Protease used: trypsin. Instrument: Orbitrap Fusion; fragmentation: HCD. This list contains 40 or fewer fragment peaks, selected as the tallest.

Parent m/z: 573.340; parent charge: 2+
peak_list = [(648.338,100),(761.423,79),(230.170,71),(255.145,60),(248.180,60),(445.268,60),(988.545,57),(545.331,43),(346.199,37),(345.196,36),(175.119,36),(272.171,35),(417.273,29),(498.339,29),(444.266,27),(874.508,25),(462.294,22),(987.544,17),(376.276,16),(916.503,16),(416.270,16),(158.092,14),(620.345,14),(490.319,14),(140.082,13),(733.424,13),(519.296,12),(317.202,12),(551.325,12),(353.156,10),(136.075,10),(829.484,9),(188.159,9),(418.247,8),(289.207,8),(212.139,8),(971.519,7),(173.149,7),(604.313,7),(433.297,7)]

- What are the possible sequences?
  [TMT6plex]-STTELLPR [near certain, 99%]

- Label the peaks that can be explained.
  158.092  y1-17
175.119  y1
230.170  whole tag
255.145  y2-17
272.171  y2
289.207  a1
317.202  b1
418.247  b2
498.339  y4
519.296  b3
620.345  a4
648.338  b4
733.424  a5
761.423  b5
829.484  y7
874.508  b6

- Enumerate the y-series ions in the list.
  y1, y2, y4 and y7.

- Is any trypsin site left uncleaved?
  Zero.